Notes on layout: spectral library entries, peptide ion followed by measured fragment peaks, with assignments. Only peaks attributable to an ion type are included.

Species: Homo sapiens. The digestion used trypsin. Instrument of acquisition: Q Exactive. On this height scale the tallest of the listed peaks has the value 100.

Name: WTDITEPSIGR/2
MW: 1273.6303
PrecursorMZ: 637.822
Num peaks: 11
159.0918 5 immonium W
175.1191 1 y1
288.1343 3 b2
403.1614 5 b3
512.2812 3 y5-NH3
529.3104 47 y5
658.3522 12 y6
759.4002 61 y7
872.4857 37 y8
987.5099 100 y9
1088.5599 43 y10
Confidence: 99%

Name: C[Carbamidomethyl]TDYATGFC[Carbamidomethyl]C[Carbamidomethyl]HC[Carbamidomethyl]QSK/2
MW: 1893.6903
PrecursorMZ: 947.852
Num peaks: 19
136.0755 1 immonium Y
234.0904 2 a2
244.0747 2 b2-H2O
262.0854 4 b2
359.1013 6 b3-H2O
377.1125 21 b3
380.1443 1 int(TDY)
451.1828 1 int(TDYA)
522.2346 10 y4
611.2119 3 b5
642.7560 3 y10^2+
659.2903 9 y5
819.3273 7 y6
979.3508 42 y7
1126.4219 17 y8
1183.4421 95 y9
1284.4885 100 y10
1337.5120 17 y11-H2O
1355.5228 89 y11
Confidence: 99%

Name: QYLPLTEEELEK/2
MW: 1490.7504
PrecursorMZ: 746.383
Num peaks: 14
264.1344 5 a2
274.1196 5 b2-H2O
292.1294 4 b2
387.2027 4 b3-H2O
405.2131 6 b3
518.2799 1 y4
535.2795 2 y9-H2O^2+
544.2789 4 y9^2+
647.3271 3 y5
699.3216 5 int(PLTEEE)
877.4156 21 y7
990.5015 11 y8
1087.5548 100 y9
1200.6461 21 y10
Confidence: 99%

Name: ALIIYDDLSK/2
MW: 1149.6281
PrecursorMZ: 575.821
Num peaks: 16
129.1021 2 y1-H2O
136.0753 2 immonium Y
147.1125 2 y1
157.1333 9 a2
185.1278 8 b2
199.1801 6 int(LI-CO)
227.1749 1 int(LI)
234.1445 5 y2
298.2117 8 b3
347.2290 6 y3
394.1231 14 int(YDD)
462.2555 11 y4
507.2058 7 int(IYDD)
740.3447 100 y6
853.4262 94 y7
966.5122 41 y8
Confidence: 99%